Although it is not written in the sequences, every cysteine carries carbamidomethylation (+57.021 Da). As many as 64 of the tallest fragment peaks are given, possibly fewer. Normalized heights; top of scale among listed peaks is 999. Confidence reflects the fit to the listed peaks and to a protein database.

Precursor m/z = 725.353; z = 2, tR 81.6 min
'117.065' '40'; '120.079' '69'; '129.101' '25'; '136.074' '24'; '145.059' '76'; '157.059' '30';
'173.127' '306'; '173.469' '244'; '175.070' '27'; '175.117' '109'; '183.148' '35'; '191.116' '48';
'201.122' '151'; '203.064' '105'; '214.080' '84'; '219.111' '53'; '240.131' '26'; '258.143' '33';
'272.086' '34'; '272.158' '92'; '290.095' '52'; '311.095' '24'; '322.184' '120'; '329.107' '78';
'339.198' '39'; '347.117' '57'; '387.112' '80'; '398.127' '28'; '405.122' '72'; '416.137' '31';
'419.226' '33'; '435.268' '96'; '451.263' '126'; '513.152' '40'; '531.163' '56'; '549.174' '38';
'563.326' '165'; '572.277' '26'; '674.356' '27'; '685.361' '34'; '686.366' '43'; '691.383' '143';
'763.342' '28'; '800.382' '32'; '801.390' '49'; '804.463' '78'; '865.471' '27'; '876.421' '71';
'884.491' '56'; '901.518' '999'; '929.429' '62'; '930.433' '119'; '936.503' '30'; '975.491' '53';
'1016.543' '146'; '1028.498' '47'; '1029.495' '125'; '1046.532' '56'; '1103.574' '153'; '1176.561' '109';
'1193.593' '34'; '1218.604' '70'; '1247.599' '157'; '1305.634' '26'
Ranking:
#1 GSSDSDPLQQLFR (0.99)
Elemental formula: C61H96N18O23; Explained intensity: 58%; Bonds covered: 11 of 12; Order not fixed by the main ion series: G1-S2
Labelled peaks: 117.07 (a2), 120.08 (imm. F), 145.06 (b2), 157.06 (int SS-H2O), 175.07 (int SS), 175.12 (y1), 203.06 (int SD), 214.08 (b3-H2O), 272.09 (int SSD-H2O), 290.10 (int SSD), 322.18 (y2), 329.11 (b4-H2O), 339.20 (int PLQ), 347.12 (b4), 405.12 (int SDSD), 416.14 (b5-H2O), 435.27 (y3), 451.26 (y7++), 531.16 (b6-H2O), 549.17 (b6), 563.33 (y4), 674.36 (y5-NH3), 691.38 (y5), 804.46 (y6), 884.49 (y7-NH3), 901.52 (y7), 1016.54 (y8), 1103.57 (y9), 1218.60 (y10), 1305.63 (y11)
Another precursor seems to contribute: TVAFVEDLAYYR (2+, m/z 723.87): 201.12 (b2), 272.16 (b3), 419.23 (b4), 572.28 (y4), 685.36 (y5), 800.38 (y6), 929.43 (y7), 1028.50 (y8)

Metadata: Organism: Labeo rohita. Proteomic comparison of intestine tissue of Labeo rohita (rohu) infected with Aeromonas hydrophila versus PBS-injected controls, sampled 48 hours after challenge. Label-free discovery proteomics on four pooled samples per group, with targeted SRM validation. Sample conditions: material: intestine tissue; treatment: vehicle (PBS injection); time: 48 hours post infection. Protein digestion was performed with trypsin. Spectra were acquired by HCD fragmentation; the instrument was Orbitrap Fusion.